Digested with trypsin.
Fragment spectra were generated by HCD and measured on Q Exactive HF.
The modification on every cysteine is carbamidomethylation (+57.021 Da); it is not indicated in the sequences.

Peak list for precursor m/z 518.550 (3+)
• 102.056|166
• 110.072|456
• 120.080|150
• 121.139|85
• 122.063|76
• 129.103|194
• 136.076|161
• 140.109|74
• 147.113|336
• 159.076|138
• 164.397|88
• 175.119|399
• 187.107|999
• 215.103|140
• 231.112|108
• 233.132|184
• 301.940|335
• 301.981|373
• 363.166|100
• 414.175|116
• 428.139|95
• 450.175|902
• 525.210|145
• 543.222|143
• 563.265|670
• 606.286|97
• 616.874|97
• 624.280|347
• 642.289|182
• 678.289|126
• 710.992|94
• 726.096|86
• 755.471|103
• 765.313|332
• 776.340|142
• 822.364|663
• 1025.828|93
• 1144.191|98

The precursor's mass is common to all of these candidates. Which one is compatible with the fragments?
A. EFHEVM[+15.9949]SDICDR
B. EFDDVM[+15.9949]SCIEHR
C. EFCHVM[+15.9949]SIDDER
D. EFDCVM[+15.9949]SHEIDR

Candidate A. Matched b and y ions by option: 8 for A, 1 for B, 1 for C and 1 for D.

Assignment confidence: 99%
Peaks accounted for:
m/z 102.056: a1
m/z 110.072: imm. H
m/z 120.080: imm. F
m/z 175.119: y1
m/z 414.175: b3
m/z 450.175: y3
m/z 525.210: b4-H2O
m/z 543.222: b4
m/z 563.265: y4
m/z 624.280: b5-H2O
m/z 642.289: b5
m/z 678.289: y5
m/z 765.313: y6